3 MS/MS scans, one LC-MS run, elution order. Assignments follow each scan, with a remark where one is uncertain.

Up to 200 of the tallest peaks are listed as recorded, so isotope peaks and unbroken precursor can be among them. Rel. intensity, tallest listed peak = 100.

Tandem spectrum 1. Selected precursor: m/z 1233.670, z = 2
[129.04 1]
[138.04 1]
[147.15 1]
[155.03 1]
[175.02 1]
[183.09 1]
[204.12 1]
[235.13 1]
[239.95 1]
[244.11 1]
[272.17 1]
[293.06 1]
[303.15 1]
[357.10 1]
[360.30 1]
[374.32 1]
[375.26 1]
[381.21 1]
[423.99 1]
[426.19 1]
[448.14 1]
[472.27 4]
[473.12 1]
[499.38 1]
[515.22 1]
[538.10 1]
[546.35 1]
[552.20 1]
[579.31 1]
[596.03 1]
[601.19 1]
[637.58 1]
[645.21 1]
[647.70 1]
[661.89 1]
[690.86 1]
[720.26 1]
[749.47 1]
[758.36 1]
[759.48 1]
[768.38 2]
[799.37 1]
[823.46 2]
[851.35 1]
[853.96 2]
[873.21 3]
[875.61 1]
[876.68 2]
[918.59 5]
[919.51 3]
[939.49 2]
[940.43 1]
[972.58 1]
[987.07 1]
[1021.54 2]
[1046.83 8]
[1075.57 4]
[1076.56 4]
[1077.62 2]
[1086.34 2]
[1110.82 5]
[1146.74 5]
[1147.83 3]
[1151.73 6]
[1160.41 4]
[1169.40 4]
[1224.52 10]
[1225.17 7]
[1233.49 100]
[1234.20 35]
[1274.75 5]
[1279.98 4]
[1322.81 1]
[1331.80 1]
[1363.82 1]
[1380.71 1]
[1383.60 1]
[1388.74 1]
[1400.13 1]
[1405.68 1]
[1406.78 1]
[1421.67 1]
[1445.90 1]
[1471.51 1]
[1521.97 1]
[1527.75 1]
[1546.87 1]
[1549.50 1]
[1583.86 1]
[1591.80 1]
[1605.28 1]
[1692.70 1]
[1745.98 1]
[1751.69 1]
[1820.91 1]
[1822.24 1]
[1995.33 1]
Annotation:
* 147.15 = y1 +K
* 374.32 = y3 +KV
* 546.35 = y5 +GD
* 759.48 = y7 +NV
* 1274.75 = y12
* 1331.80 = y13 +G
* 357.10 = b3 +RAE
* 472.27 = b4 +D
* 601.19 = b5 +E
* 851.35 = b7 +HL
* 1021.54 = b9 +GI
* 853.96 = b16++
* 1820.91 = b17 +N
* 1046.83 = b20++ +VGD
* 1160.41 = b22++ +KV
* 720.26 = b6-H2O
* 823.46 = a7
* 1224.52 = p-H2O++
* 473.12 = b4 iso1
Proposed sequence: RAEDEHLGILGPPIHANVGDKVK with an M+1 precursor, 99%
Mods: none
Explained intensity: 17%

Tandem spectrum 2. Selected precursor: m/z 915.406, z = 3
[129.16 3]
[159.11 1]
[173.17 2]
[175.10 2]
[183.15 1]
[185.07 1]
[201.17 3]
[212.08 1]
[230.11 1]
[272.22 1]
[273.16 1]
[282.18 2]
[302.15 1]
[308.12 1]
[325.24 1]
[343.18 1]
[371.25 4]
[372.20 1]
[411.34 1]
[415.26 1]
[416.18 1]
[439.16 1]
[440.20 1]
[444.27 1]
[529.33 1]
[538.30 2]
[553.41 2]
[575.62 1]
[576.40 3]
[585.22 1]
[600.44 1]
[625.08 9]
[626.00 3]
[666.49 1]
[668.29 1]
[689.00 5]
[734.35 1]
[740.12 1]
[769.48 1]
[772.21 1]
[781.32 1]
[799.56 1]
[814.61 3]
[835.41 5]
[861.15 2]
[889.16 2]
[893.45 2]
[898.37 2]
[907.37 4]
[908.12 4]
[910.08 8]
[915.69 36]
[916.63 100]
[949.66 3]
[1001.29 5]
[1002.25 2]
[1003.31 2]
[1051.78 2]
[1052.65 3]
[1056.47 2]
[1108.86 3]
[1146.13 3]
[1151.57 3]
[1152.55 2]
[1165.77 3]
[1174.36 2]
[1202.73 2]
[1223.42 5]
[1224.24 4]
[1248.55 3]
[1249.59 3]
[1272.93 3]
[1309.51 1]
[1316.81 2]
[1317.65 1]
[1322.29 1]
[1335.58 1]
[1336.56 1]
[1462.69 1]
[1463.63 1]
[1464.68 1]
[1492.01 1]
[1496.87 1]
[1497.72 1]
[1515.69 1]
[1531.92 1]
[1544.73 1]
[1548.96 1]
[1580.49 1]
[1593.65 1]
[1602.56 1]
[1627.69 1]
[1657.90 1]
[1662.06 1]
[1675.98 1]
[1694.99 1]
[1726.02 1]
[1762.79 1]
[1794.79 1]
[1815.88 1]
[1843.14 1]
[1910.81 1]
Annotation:
* 175.10 = y1 +R
* 371.25 = y3 +PV
* 538.30 = y4 +S[Phospho]
* 1151.57 = y10
* 576.40 = y10++
* 1248.55 = y11 +P
* 625.08 = y11++
* 1335.58 = y12 +S
* 668.29 = y12++
* 1463.63 = y13 +K
* 1001.29 = y18++
* 1051.78 = y19++ +T
* 1108.86 = y20++ +N
* 1165.77 = y21++ +N
* 1223.42 = y22++ +D
* 1272.93 = y23++ +V
* 201.17 = b2 +LS
* 415.26 = b4 +VD
* 529.33 = b5 +N
* 1496.87 = b14
* 440.20 = y4-H3PO4
* 1815.88 = y17-H3PO4
* 1174.36 = y22-H3PO4++
* 183.15 = b2-H2O
* 282.18 = b3-H2O
* 173.17 = a2
* 272.22 = a3
* 372.20 = y3 iso1
* 1152.55 = y10 iso1
* 1249.59 = y11 iso1
* 1336.56 = y12 iso1
* 1464.68 = y13 iso1
Proposed sequence: LSVDNNTSATDYKSPPAENSDS[Phospho]PVR, 98%
Mods: phosphorylation on S22
Explained intensity: 24%

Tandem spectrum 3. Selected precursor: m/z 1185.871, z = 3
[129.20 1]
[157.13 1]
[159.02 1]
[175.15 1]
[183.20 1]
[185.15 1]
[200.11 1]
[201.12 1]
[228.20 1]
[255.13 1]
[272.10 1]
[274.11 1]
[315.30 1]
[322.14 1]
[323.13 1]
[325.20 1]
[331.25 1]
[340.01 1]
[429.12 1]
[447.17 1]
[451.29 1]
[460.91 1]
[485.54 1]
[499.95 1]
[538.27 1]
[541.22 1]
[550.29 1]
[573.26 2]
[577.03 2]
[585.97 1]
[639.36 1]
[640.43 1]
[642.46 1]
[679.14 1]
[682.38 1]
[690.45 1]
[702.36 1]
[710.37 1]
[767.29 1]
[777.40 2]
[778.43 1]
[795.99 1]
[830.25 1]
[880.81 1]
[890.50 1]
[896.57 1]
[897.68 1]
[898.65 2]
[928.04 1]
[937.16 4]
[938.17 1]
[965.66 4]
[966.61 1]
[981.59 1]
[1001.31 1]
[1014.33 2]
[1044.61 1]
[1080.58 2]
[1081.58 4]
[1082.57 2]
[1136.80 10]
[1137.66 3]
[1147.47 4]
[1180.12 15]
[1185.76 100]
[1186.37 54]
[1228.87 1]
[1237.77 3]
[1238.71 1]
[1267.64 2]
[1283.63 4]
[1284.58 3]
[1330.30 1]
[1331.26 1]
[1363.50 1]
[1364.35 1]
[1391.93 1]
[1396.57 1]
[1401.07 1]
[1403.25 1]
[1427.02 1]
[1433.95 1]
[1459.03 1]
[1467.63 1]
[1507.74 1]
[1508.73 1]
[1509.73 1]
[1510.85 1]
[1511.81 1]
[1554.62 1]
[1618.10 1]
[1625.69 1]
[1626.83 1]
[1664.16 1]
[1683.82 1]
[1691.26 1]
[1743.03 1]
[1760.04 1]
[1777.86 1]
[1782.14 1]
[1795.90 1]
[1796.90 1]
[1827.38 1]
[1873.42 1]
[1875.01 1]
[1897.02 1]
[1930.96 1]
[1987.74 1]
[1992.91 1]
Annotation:
* 175.15 = y1 +R
* 322.14 = y2 +F
* 451.29 = y3 +E
* 538.27 = y4 +S
* 639.36 = y5 +T
* 710.37 = y6 +A
* 896.57 = y7 +W
* 1081.58 = y9 +GQ
* 1267.64 = y11 +AD
* 1396.57 = y12 +E
* 767.29 = y13++ +H
* 937.16 = y17++
* 965.66 = y18++ +G
* 1001.31 = y19++ +A
* 1044.61 = y20++ +S
* 1136.80 = y22++ +PS
* 1391.93 = y28++
* 1147.47 = y33+++
* 272.10 = b2 +DR
* 573.26 = b4 +WD
* 702.36 = b5 +E
* 830.25 = b7 +AG
* 550.29 = b10++ +PAT
* 585.97 = b11++ +A
* 1283.63 = b12 +L
* 642.46 = b12++
* 890.50 = b18++
* 1180.12 = b24++
* 1237.77 = b25++ +D
* 1330.30 = b27++ +GQ
* 1459.03 = b29++ +WA
* 255.13 = b2-NH3
* 981.59 = b9-NH3
* 577.03 = b11-H2O++
* 159.02 = imm(W)
* 1082.57 = y9 iso1
* 1284.58 = b12 iso1
Proposed sequence: DRWDEAGPATALPSSAGPGQGHEADGQWATSEFR with an M+1 precursor, 80% or DRWDEAGPATALPSSAGPGQ[Deamidated]GHEADGQWATSEFR, 5%
Deamidation and a 13C precursor both add about 1 Da.

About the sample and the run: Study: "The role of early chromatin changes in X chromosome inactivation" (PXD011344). Taxonomy: Mus musculus. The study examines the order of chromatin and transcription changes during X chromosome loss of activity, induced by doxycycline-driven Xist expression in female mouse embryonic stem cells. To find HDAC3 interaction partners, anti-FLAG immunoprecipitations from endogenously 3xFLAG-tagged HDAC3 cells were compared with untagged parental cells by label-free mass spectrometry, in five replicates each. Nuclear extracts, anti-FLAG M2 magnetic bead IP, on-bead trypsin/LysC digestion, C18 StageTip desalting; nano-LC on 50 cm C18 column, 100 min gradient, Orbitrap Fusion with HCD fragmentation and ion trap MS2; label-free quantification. Experimental condition: strain: TX1072 female embryonic stem cell line or derived clone; material: embryonic stem cell nuclear extract; extract: anti-FLAG immunoprecipitation, on-bead digest. The proteins were cleaved with trypsin. The spectra come from Orbitrap Fusion, and fragmentation was by HCD. Low-resolution MS/MS; allow 0.5 m/z on fragment masses.